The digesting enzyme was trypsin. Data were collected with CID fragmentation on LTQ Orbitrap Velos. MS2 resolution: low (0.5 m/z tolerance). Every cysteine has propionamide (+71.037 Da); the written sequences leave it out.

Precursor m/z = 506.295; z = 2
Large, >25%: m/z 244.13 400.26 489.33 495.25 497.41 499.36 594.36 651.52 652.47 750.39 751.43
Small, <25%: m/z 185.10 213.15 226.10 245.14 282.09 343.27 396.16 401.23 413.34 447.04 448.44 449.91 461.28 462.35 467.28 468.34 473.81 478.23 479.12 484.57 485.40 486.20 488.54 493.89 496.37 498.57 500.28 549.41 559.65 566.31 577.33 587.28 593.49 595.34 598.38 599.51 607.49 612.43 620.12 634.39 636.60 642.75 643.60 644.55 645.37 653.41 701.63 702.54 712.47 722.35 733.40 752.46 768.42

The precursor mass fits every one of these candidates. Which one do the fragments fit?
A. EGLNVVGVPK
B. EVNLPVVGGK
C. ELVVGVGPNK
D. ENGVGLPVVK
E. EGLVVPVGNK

A

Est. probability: 0.99
Explained peaks: 244.13 [y2 +PK] | 343.27 [y3 +V] | 400.26 [y4 +G] | 499.36 [y5 +V] | 598.38 [y6 +V] | 712.47 [y7 +N] | 612.43 [b6] | 768.42 [b8 +GV] | 226.10 [y2-H2O] | 282.09 [b3-H2O] | 396.16 [b4-H2O] | 495.25 [b5-H2O] | 594.36 [b6-H2O] | 750.39 [b8-H2O] | 497.41 [precursor-H2O(2+)] | 401.23 [y4+i] | 496.37 [b5-H2O+i] | 500.28 [y5+i] | 599.51 [y6+i]